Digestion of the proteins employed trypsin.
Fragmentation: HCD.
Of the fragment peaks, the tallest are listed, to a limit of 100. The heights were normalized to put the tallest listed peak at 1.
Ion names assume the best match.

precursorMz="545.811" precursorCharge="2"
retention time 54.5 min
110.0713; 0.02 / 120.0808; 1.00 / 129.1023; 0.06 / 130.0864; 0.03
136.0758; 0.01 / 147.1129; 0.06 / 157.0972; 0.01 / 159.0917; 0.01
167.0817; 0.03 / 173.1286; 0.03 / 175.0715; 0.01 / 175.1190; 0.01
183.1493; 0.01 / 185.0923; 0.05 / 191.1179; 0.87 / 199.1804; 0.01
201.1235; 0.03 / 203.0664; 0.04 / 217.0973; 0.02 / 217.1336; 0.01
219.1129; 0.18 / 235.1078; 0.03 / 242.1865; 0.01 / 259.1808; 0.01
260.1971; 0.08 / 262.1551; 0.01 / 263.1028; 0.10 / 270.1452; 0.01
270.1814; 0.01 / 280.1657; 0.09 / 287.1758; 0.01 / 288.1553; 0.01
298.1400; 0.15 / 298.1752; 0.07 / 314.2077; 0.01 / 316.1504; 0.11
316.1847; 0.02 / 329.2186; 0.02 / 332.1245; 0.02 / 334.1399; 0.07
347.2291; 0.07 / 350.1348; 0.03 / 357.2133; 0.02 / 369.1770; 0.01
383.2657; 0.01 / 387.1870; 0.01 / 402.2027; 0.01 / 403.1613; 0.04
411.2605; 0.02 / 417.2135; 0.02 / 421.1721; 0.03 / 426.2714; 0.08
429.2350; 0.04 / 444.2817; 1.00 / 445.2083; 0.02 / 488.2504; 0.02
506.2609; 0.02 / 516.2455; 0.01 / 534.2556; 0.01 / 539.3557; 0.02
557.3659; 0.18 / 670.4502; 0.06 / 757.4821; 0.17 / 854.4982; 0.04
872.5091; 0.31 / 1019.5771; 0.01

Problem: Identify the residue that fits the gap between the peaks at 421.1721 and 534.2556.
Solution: Here the gap is 113.0835, a match for leucine or isoleucine (L/I) with its residue mass of 113.0841.

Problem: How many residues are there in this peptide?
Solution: Its length is 10 residues.

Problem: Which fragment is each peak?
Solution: 147.1129 is y1+ +K, 260.1971 is y2+ +L, 347.2291 is y3+ +S, 444.2817 is y4+ +P, 557.3659 is y5+ +I, 670.4502 is y6+ +L, 757.4821 is y7+ +S, 872.5091 is y8+ +D, 1019.5771 is y9+ +F, 219.1129 is b2+ +AF, 334.1399 is b3+ +D, 421.1721 is b4+ +S, 534.2556 is b5+ +L, 129.1023 is y1-H2O+, 130.0864 is y1-NH3+, 242.1865 is y2-H2O+, 329.2186 is y3-H2O+, 426.2714 is y4-H2O+, 539.3557 is y5-H2O+, 270.1814 is y5-H2O++, 854.4982 is y8-H2O+, 403.1613 is b4-H2O+, 516.2455 is b5-H2O+, 191.1179 is a2+, 506.2609 is a5+, 157.0972 is internal-PS-CO, 167.0817 is internal-PS-H2O, 173.1286 is internal-SL-CO, 175.0715 is internal-DS-CO, 185.0923 is internal-PS, 201.1235 is internal-SL, 203.0664 is internal-DS, 235.1078 is internal-FD-CO, 263.1028 is internal-FD, 280.1657 is internal-IPS-H2O, 298.1400 is internal-DSL-H2O, 298.1752 is internal-IPS, 314.2077 is internal-SLI, 316.1504 is internal-DSL, 332.1245 is internal-FDS-H2O, 350.1348 is internal-FDS, 411.2605 is internal-SLIP, 429.2350 is internal-DSLI, 120.0808 is imm. F

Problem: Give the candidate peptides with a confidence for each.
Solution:
- AFDSLIPSLK: 0.99

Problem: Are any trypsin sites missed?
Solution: None present.

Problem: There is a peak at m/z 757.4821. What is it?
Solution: At m/z 757.4821 the ion is y7+, which denotes the last 7 residues (SLIPSLK), charge 1+.

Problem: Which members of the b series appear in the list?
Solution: b2, b3, b4 and b5.

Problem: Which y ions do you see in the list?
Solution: y1, y2, y3, y4, y5, y6, y7, y8 and y9.